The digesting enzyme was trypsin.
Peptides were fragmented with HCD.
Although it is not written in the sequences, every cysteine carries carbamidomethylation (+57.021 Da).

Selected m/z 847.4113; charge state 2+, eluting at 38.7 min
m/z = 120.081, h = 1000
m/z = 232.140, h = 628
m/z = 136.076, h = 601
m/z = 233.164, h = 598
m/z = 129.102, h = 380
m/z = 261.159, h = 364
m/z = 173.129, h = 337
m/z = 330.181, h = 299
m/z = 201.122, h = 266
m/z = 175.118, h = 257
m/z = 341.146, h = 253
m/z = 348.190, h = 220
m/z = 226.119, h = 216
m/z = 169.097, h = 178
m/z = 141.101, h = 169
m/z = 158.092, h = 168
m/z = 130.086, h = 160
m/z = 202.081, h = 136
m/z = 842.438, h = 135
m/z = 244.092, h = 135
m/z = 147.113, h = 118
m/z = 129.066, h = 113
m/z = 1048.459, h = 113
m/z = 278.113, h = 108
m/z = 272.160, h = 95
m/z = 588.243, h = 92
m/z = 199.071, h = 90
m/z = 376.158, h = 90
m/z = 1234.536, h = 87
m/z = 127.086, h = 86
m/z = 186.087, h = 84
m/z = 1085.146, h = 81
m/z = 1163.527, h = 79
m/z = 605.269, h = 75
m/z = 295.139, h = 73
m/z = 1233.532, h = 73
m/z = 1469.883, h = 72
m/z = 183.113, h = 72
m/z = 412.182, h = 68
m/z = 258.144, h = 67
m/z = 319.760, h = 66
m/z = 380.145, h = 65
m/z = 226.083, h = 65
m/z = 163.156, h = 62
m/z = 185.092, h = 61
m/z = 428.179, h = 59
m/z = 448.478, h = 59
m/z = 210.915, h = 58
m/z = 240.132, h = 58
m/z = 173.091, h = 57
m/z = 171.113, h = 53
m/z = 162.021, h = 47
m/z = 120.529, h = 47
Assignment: FISIANSINENSGDGR
Match probability: 90%
Other possibilities: n/a
Chemical formula: C70H112N22O27; Precursor mass error: +0.8 ppm; Matched intensity: 57%; Bonds covered: 7 of 15; Order not fixed by the main ion series: F1-I2, A5-N6, S7-E10, N11-D14
Explained peaks: 120.081 is imm F | 158.092 is y1-NH3 | 173.129 is int IS-CO | 175.118 is y1 | 183.113 is int IS-H2O | 186.087 is int AN | 201.122 is int IS | 202.081 is int NS | 226.083 is int NE-H2O | 232.140 is y2 | 233.164 is a2 | 244.092 is int NE | 261.159 is b2 | 272.160 is int SIA | 330.181 is b3-H2O | 348.190 is b3 | 588.243 is y6-NH3 | 605.269 is y6 | 1048.459 is y10 | 1233.532 is y12 | 1234.536 is y12 13C